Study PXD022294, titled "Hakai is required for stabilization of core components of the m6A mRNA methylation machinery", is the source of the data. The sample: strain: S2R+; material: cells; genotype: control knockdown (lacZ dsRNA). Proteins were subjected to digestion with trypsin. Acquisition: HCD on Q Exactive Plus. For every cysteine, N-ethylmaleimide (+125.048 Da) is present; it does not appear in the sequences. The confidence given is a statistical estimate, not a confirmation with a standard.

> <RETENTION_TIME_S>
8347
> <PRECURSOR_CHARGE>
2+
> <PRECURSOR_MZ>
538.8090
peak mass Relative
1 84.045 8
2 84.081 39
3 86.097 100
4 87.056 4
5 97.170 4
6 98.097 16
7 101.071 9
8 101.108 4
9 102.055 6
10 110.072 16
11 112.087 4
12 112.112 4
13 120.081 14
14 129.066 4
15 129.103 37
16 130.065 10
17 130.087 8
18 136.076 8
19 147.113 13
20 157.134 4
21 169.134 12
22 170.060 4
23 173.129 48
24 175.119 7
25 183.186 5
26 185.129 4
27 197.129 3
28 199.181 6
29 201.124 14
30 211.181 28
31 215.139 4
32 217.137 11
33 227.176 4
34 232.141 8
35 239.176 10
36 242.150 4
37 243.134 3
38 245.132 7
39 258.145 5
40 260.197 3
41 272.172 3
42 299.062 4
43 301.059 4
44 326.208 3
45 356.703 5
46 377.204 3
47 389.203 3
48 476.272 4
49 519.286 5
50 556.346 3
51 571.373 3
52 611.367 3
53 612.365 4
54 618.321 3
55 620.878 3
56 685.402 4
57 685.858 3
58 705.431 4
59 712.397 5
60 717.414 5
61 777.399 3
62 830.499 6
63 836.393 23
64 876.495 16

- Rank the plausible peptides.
  SIGNGFLQLK, 99%

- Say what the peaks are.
  86.097 immonium L/I, 173.129 a2, 84.081 immonium K-NH3, 129.103 y1-H2O, 876.495 y8, 120.081 immonium F, 201.124 b2, 147.113 y1, 101.071 immonium Q, 130.087 y1-NH3, 84.045 immonium Q-NH3, 258.145 b3, 101.108 immonium K, 705.431 y6, 87.056 immonium N, 260.197 y2

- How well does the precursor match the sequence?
  Calculation gives m/z 538.8086, hence an error of +0.8 ppm.